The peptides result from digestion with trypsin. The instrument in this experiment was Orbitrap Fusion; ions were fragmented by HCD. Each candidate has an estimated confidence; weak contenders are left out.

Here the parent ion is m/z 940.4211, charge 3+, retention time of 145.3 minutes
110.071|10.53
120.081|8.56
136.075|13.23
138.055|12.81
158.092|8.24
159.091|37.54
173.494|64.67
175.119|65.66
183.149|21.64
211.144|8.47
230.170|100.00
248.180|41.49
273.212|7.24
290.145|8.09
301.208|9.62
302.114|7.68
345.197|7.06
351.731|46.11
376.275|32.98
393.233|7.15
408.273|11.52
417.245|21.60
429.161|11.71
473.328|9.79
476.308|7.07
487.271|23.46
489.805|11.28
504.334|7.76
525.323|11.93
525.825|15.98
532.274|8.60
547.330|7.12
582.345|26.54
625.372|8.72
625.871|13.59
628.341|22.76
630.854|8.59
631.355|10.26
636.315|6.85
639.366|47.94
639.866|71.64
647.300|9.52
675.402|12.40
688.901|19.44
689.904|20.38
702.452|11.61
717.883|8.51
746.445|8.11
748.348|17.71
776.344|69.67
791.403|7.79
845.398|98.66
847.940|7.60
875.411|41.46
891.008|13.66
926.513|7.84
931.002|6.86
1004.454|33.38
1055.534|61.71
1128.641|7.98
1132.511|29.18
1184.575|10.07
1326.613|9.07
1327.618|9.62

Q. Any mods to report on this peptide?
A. Yes. Modification entry: a TMT 6/10/11-plex tag on the N-terminus and carbamidomethylation on C4.

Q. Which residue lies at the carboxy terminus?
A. The residue is arginine (R).

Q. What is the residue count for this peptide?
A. A total of 22 residues.

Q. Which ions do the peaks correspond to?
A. y1 at 175.119, y3 at 417.245, y4 at 532.274, y6 at 748.348, y7 at 845.398, y9 at 1055.534, y10 at 1184.575, b1 at 301.208, b3 at 487.271, b4 at 647.300, b5 at 776.344, b6 at 875.411, b7 at 1004.454, b8 at 1132.511, y1-NH3 at 158.092, a1 at 273.212, internal-SDEP at 429.161, imm. W at 159.091, cleaved tag at 230.170

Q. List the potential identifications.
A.
- [TMT6plex]-AADC[Carbamidomethyl]EVEQWDSDEPIPSEDLER (99%)